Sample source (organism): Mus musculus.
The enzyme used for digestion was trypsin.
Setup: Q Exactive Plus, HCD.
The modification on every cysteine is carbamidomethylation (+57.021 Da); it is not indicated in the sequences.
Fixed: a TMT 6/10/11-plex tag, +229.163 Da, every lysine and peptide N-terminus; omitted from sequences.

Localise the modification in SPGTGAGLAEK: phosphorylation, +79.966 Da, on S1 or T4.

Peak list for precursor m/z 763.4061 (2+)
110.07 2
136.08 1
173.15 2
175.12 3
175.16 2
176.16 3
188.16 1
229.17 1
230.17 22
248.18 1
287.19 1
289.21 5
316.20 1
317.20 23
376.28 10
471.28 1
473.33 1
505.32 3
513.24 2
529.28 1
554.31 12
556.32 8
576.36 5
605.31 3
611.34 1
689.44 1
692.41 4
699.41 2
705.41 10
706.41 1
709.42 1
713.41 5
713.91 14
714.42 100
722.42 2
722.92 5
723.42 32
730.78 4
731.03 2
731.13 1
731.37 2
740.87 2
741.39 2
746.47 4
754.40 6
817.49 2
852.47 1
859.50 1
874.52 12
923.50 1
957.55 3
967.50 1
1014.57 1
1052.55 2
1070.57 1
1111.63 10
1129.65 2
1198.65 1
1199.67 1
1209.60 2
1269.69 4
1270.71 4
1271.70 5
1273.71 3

With the modification at T4, the peptide reads SPGT[+79.9663]GAGLAEK. The evidence from b1 at 317.20, y10²⁺ at 605.31 and y10 at 1209.60 fits T4 and not S1.

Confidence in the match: 99%
Marked peaks:
m/z 376.28: y1
m/z 505.32: y2
m/z 576.36: y3
m/z 689.44: y4
m/z 746.47: y5
m/z 817.49: y6
m/z 874.52: y7
m/z 1209.60: y10
m/z 605.31: y10²⁺
m/z 317.20: b1
m/z 471.28: b3
m/z 957.55: y8-H3PO4
m/z 1014.57: y9-H3PO4
m/z 1111.63: y10-H3PO4
m/z 556.32: y10-H3PO4²⁺
m/z 554.31: b4-H3PO4
m/z 611.34: b5-H3PO4
m/z 852.47: b8-H3PO4
m/z 1052.55: b10-H3PO4
m/z 289.21: a1
m/z 714.42: parent-H3PO4²⁺
m/z 754.40: parent-H2O²⁺
m/z 230.17: cleaved tag